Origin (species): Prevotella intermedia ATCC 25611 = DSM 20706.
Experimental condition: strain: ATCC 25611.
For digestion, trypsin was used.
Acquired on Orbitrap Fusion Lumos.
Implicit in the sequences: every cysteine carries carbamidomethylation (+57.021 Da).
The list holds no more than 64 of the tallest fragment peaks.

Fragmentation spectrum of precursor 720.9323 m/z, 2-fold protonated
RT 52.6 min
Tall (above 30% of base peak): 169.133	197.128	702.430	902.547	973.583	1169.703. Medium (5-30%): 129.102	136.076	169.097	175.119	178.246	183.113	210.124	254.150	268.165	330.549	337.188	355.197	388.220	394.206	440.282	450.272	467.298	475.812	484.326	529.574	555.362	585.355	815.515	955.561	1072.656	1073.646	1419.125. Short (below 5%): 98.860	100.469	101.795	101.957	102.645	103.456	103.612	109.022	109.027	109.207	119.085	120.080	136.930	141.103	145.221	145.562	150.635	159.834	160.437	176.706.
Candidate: LSAPVASLFAPLVR
Match probability: 0.99
Close rivals: nothing close
Modified residues: none
Calculated mass: 1439.8500 Da
Precursor mass error: +0.0 ppm
Cleavages seen: 9 of 13
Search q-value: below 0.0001
Observed mass: 1439.850 Da
Stretches of unproven order: L1-A3, P11-V13
Explained peaks: 973.58 = y9, 902.55 = y8, 702.43 = y6, 1169.70 = y11, 169.13 = internal PV-CO, 197.13 = internal PV, 268.17 = internal APV, 815.52 = y7, 555.36 = y5, 484.33 = y4, 1072.66 = y10, 183.11 = b2-H2O, 254.15 = b3-H2O, 585.36 = y11^2, 450.27 = b5-H2O, 355.20 = internal SAPV, 169.10 = internal AP, 467.30 = y4-NH3, 175.12 = y1, 120.08 = immonium F, 141.10 = internal AP-CO